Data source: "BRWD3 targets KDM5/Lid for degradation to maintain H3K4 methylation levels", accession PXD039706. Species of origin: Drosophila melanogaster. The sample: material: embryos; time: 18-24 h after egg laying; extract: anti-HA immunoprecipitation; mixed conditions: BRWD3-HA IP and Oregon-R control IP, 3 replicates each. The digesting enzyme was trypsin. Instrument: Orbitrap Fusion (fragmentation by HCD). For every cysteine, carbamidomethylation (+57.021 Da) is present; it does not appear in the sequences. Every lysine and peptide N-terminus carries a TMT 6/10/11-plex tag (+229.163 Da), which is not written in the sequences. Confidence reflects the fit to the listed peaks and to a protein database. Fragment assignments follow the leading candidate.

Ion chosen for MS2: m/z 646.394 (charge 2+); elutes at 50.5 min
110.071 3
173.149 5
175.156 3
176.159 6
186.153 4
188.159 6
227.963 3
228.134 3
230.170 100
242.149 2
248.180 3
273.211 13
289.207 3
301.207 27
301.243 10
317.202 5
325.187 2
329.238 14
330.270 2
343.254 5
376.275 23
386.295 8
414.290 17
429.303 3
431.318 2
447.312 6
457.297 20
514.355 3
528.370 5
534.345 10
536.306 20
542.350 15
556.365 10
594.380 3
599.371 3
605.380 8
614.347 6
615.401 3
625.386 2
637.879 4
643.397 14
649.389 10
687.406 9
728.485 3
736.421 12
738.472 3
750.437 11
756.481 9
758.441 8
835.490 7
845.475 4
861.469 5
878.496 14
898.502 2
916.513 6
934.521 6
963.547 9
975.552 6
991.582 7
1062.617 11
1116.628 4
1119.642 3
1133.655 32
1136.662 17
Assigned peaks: {"376.28": "y1", "447.31": "y2", "534.35": "y3", "605.38": "y4", "736.42": "y5", "835.49": "y6", "963.55": "y7", "329.24": "b1", "457.30": "b2", "556.37": "b3", "687.41": "b4", "758.44": "b5", "845.48": "b6", "916.51": "b7", "898.50": "b7-H2O", "301.24": "a1", "429.30": "a2", "528.37": "a3", "637.88": "parent-NH3^2", "230.17": "intact tag"}
Rank 1: VQVMASAK (prob. 98%)
Mods: only the fixed ones | Intensity explained: 45% | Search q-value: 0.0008